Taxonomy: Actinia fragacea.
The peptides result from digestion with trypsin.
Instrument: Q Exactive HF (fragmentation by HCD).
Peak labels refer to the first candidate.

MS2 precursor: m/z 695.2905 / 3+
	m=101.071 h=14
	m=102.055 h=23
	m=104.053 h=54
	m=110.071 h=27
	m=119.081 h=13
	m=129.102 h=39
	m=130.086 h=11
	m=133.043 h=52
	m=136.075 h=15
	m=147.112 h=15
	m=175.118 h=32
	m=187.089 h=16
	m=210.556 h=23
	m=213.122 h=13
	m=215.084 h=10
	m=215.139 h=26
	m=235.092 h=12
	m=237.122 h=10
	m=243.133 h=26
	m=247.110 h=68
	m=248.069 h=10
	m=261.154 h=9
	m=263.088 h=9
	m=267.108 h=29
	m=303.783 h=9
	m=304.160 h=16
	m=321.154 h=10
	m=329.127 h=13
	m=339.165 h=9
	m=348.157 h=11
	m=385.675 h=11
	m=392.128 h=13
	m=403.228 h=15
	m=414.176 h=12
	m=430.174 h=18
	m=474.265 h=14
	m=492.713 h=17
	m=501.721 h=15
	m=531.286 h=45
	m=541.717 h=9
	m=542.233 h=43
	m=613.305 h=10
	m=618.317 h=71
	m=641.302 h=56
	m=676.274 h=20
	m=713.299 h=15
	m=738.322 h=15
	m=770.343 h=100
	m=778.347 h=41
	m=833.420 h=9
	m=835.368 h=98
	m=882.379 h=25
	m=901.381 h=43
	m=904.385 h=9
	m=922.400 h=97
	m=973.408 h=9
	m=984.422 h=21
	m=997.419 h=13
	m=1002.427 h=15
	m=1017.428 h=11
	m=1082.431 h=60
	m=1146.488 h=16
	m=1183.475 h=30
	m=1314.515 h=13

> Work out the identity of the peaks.
770.34 = b6, 835.37 = y8, 922.40 = y9, 618.32 = y6, 1082.43 = y10, 641.30 = b5, 104.05 = M immonium, 133.04 = C(cam) immonium, 531.29 = y5, 901.38 = b7, 542.23 = b4, 778.35 = y7, 175.12 = y1, 1183.48 = y11, 267.11 = b2, 110.07 = H immonium, 102.06 = E immonium, 984.42 = b8-H2O, 492.71 = b8-H2O(2+), 304.16 = y2, 403.23 = y3, 501.72 = b8(2+), 1002.43 = b8, 474.27 = y4, 101.07 = Q immonium, 1314.52 = y12, 414.18 = b3, 385.68 = b6(2+), 248.07 = internal C[+57.0215]S, 613.31 = a5, 321.15 = b5(2+), 541.72 = y10(2+), 904.39 = y9-H2O

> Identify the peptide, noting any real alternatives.
HEFQVEMTC[+57.0215]SGC[+57.0215]SGAVER
Posterior probability: 99%

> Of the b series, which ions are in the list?
b2, b3, b4, b5, b6, b7 and b8.